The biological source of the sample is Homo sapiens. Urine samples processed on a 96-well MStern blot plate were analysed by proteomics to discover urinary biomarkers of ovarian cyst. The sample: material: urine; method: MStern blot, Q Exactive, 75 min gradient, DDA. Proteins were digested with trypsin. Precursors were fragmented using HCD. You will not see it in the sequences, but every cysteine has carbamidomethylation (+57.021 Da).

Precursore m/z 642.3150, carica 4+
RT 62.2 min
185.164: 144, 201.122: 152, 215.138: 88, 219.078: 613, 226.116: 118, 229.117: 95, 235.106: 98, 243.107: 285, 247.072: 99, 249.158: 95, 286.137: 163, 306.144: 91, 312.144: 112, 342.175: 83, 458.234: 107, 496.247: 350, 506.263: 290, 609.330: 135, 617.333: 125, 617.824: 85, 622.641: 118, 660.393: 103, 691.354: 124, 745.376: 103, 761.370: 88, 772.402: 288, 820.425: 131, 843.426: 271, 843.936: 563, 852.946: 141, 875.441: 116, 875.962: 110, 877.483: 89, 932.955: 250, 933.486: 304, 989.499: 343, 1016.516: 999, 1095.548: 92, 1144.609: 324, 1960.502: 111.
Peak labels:
y4 496.247
y5 609.330
y6 772.402
y8 1016.516
y9 1144.609
y14++ 875.441
y15++ 932.955
y16++ 989.499
b2 247.072
a2 219.078
internal LD-CO 201.122
internal LD 229.117
internal AY 235.106
internal NQ 243.107
internal NQV 342.175
Best hit: DMNQVLDAYENKKPFYLYTGR isolated at M+1
Confidence: weak
Alternative assignments: DMN[Deamidated]QVLDAYENKKPFYLYTGR [very weak]; DMNQ[Deamidated]VLDAYENKKPFYLYTGR [very weak]
Protein match: Tryptophan--tRNA ligase, cytoplasmic (WARS1, P23381)
Species: Homo sapiens
Observed mass: 2565.231 Da (M+1 peak)